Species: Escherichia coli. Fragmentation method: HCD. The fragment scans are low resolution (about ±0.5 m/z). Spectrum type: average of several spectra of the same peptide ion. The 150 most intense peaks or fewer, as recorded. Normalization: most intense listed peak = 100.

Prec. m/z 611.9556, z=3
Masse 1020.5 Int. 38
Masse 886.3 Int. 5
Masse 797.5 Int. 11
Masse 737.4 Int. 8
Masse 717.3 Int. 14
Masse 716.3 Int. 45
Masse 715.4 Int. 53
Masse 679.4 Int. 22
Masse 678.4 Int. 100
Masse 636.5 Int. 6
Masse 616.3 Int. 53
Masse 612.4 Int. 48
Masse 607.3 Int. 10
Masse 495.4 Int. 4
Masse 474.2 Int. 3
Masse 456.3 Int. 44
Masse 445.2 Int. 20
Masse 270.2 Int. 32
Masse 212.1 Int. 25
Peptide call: ALHVGEAPNMVVC(cam)WGGH
Match probability: 99%
PTMs: carbamidomethylation on C13
Formula: C80H120N24O22S2
Theoretical neutral mass: 1832.8450 Da
Explained intensity: 69%
Backbone bonds with an ion: 8 of 16
Protein match: Pyrimidine/purine nucleotide 5'-monophosphate nucleosidase (ppnN, P0ADR8)
Residues: 141-157
Protein's organism: Escherichia coli
Order not shown by the fragments: A1-E6, P8-N9, G15-H17
Interpreted peaks:
  270.2 y(3)
  456.3 y(4)
  616.3 y(5)
  715.4 y(6)
  607.3 b(6)
  678.4 b(7)
  445.2 b(9)++
  1020.5 b(10)
  679.4 b(7) iso1